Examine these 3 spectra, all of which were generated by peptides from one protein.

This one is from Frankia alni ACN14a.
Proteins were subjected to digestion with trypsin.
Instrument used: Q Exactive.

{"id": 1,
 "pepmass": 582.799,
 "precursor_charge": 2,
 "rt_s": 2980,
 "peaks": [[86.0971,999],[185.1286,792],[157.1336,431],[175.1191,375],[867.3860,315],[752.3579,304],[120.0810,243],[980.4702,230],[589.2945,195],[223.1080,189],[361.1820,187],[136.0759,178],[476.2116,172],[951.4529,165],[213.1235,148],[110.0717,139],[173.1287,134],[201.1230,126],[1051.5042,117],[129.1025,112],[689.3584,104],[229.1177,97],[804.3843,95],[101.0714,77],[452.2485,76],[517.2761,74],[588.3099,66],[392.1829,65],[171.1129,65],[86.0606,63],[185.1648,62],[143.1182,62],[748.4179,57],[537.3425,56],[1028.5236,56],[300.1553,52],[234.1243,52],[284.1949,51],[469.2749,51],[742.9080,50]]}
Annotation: imm. L/I (86.0971), imm. Y (136.0759), a2+ (157.1336), y1+ (175.1191), b2+ (185.1286), internal-LD-CO (201.1230), internal-LD (229.1177), internal-ALD (300.1553), y3+ (361.1820), internal-LDY (392.1829), y4+ (476.2116), y5+ (589.2945), y6+ (752.3579), y7+ (867.3860), y8+ (980.4702), y9+ (1051.5042)
Ranked matches:
#1 LALDYLDADR - confident, 99%

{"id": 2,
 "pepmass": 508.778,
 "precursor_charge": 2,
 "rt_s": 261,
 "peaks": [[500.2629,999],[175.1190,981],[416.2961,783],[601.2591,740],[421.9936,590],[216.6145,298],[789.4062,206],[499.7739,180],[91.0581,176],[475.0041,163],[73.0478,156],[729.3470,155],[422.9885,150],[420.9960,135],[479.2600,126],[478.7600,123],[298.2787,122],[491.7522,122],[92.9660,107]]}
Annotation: y1+ (175.1190), y3+ (416.2961), precursor-H2O++ (499.7739), precursor-NH3++ (500.2629), b5+ (601.2591), b6+ (729.3470), y6+ (789.4062)
Ranked matches:
#1 AREEDKIR - confident, 99%

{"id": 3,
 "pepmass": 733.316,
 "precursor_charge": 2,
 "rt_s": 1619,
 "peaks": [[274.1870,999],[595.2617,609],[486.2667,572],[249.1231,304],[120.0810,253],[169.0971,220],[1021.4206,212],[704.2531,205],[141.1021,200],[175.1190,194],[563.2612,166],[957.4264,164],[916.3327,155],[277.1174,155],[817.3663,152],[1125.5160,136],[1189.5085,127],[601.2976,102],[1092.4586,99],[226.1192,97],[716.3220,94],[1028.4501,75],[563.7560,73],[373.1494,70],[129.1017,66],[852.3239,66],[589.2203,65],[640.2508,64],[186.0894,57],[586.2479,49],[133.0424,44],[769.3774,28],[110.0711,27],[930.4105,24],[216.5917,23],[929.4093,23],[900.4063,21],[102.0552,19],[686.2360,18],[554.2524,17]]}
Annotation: imm. E (102.0552), imm. F (120.0810), internal-PA-CO (141.1021), internal-PA (169.0971), y1+ (175.1190), internal-PAG (226.1192), a2+ (249.1231), y2+ (274.1870), b2+ (277.1174), y4+ (486.2667), y11-CH4SO++ (563.2612), y11-H2O++ (586.2479), y11++ (595.2617), y5+ (601.2976), y6+ (716.3220), y7+ (817.3663), y8-CH4SO+ (900.4063), y9-CH4SO+ (957.4264), y9+ (1021.4206), y10+ (1092.4586), y11-CH4SO+ (1125.5160), y11+ (1189.5085)
Ranked matches:
#1 FEPAGM[+15.9949]TDDPDVR - confident, 99%

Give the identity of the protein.
Vitamin B12-dependent ribonucleotide reductase (nrdJ, Q0RDY5).

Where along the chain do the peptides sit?
AREEDKIR (252-259), FEPAGMTDDPDVR (828-840), LALDYLDADR (853-862).

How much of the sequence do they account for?
A total of 31 of 1012 residues (3%).